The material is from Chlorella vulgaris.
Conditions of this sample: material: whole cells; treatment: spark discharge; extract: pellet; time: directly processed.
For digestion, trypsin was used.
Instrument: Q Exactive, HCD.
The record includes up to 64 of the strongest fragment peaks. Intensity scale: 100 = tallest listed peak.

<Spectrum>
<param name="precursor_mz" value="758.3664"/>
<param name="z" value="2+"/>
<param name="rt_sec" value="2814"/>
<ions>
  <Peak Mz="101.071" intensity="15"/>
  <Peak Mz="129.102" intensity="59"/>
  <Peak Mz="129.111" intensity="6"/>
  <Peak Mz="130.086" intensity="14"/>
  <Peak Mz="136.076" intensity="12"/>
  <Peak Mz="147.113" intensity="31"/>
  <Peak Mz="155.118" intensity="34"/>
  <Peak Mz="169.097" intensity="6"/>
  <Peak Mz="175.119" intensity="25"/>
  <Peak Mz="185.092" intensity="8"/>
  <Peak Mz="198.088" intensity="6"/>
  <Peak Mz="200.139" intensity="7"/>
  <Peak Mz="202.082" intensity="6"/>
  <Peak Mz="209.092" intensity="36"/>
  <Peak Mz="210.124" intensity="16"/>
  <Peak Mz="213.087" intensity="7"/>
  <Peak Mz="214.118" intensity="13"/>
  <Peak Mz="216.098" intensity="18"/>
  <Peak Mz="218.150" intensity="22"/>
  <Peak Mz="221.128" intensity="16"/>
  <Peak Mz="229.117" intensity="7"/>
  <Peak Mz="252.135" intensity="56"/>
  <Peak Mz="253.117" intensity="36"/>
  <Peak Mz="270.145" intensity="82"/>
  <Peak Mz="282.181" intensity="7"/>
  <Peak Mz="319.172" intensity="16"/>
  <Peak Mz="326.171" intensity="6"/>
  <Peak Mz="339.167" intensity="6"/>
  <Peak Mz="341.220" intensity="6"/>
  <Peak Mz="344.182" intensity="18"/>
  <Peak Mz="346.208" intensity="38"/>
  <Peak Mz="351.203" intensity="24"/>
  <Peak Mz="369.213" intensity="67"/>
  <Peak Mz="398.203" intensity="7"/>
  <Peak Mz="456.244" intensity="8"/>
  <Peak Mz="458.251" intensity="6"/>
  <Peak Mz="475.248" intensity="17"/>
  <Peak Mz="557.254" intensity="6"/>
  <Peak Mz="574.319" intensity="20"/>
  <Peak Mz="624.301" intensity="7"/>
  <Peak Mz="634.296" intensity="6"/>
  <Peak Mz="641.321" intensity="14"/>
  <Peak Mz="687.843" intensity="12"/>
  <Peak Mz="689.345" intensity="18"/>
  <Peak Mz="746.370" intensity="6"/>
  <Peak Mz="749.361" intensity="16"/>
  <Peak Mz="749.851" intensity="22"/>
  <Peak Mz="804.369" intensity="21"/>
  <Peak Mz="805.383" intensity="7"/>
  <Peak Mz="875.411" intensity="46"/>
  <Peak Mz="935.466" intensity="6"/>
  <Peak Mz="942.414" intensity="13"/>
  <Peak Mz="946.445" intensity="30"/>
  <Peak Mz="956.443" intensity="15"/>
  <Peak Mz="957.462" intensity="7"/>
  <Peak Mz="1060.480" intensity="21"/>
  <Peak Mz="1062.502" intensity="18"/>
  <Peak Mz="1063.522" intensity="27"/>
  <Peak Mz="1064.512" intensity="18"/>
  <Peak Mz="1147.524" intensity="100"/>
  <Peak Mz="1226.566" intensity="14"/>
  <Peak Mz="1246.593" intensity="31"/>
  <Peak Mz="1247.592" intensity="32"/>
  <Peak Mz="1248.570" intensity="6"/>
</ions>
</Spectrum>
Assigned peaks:
m/z 147.113: y1 +K
m/z 218.150: y2 +A
m/z 346.208: y4 +GA
m/z 475.248: y5 +E
m/z 574.319: y6 +V
m/z 689.345: y7 +D
m/z 804.369: y8 +D
m/z 875.411: y9 +A
m/z 946.445: y10 +A
m/z 1060.480: y11 +N
m/z 1147.524: y12 +S
m/z 1246.593: y13 +V
m/z 687.843: y14 2+ +K
m/z 270.145: b2 +[+26.0157]-DK
m/z 369.213: b3 +V
m/z 456.244: b4 +S
m/z 641.321: b6 +NA
m/z 942.414: b9 +ADD
m/z 129.102: y1-H2O
m/z 130.086: y1-NH3
m/z 200.139: y2-H2O
m/z 252.135: b2-H2O
m/z 253.117: b2-NH3
m/z 351.203: b3-H2O
m/z 624.301: b6-NH3
m/z 341.220: a3
m/z 749.361: prec-H2O 2+
m/z 749.851: prec-NH3 2+
m/z 202.082: int. SN
m/z 229.117: int. VE
m/z 1247.592: y13 isotope
Peptide matches:
- [+26.0157]-DKVSNAADDVEGAAK: 85%
Modified residues: an acetaldehyde adduct on the N-terminus | Theoretical neutral mass: 1514.7213 Da | Precursor error: -2.0 ppm | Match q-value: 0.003 | Neutral mass: 1514.718 Da | Order taken from the database: G12-A13